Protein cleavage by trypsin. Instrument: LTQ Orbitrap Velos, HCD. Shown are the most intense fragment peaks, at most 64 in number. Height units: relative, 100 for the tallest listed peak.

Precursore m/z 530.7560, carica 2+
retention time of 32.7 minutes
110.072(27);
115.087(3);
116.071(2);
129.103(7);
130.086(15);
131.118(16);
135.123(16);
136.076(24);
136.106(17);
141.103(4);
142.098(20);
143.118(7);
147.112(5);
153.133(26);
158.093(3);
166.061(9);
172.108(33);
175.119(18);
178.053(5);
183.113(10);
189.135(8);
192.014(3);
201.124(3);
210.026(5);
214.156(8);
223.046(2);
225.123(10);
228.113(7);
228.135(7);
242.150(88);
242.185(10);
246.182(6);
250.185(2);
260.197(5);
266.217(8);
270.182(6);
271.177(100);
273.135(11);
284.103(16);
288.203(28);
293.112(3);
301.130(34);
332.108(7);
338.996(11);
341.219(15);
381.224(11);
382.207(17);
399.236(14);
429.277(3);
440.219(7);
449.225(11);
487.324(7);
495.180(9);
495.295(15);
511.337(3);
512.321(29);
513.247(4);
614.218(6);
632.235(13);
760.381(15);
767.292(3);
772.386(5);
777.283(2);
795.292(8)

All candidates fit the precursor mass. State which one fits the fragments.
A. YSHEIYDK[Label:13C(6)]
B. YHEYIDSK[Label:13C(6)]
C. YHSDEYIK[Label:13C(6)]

Answer: C

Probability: 99%
Matched peaks:
Imm-H	110.072
y1-H2O	135.123
Imm-Y	136.076
y1-NH3	136.106
y1	153.133
y2	266.217
a2	273.135
b2	301.130
int(SDE)	332.108
y3	429.277
y7-H2O^2+	440.219
y7^2+	449.225
b5-H2O	614.218
b5	632.235
y6	760.381
b6-H2O	777.283
b6	795.292